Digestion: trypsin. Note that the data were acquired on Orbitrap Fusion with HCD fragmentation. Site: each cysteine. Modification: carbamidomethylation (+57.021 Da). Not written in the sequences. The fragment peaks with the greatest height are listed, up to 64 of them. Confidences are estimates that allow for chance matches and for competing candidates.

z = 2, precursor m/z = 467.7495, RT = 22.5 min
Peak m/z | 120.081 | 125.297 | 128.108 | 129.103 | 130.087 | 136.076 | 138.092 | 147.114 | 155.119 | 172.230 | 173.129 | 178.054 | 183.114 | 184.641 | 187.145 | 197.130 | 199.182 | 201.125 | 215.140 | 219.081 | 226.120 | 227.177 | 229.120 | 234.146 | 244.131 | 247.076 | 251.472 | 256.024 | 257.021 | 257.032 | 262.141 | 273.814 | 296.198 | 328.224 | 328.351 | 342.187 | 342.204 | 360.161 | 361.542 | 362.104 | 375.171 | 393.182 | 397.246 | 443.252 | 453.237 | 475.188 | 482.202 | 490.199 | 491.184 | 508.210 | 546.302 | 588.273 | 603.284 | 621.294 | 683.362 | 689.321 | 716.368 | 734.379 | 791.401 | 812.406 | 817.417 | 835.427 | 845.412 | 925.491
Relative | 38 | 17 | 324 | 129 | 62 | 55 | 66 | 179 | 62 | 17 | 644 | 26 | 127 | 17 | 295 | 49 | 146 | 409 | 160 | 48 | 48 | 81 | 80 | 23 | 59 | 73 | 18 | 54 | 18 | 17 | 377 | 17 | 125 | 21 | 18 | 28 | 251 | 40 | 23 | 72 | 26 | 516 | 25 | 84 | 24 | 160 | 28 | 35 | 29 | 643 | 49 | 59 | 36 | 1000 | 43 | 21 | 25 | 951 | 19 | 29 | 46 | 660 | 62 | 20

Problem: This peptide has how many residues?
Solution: Length: 8 residues.

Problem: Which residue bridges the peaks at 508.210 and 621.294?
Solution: Gap: 113.084 | Match: leucine or isoleucine (L/I) | Residue mass: 113.084

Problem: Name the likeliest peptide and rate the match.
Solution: {"VTILDMDK": "secure"}

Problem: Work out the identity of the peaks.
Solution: y1 = 147.114 | y2 = 262.141 | y3 = 393.182 | y4 = 508.210 | y5 = 621.294 | y6 = 734.379 | y7 = 835.427 | b2 = 201.125 | y1-H2O = 129.103 | y1-NH3 = 130.087 | y2-H2O = 244.131 | y3-H2O = 375.171 | y4-H2O = 490.199 | y4-NH3 = 491.184 | y5-H2O = 603.284 | y6-H2O = 716.368 | y7-H2O = 817.417 | b2-H2O = 183.114 | b3-H2O = 296.198 | a2 = 173.129 | internal TI-CO = 187.145 | internal TI-H2O = 197.130 | internal IL-CO = 199.182 | internal TI = 215.140 | internal DM-CO = 219.081 | internal IL = 227.177 | internal LD = 229.120 | internal DM = 247.076 | internal TIL = 328.224 | internal ILD = 342.204 | internal LDM = 360.161 | internal DMD = 362.104 | internal TILD = 443.252 | internal LDMD = 475.188

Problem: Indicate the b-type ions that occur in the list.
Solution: b2.

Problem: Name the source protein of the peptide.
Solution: Hydrazine synthase subunit beta (kuste2859, Q1Q0T4, Kuenenia stuttgartiensis), residues 312 to 319; the same sequence is also encoded elsewhere (other genes: 2).

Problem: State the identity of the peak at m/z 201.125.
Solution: The signal at m/z 201.125 corresponds to b2, namely the first 2 residues (VT), charge 1+.

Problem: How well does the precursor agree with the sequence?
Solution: The computed m/z is 467.7493; the error is therefore +0.4 ppm.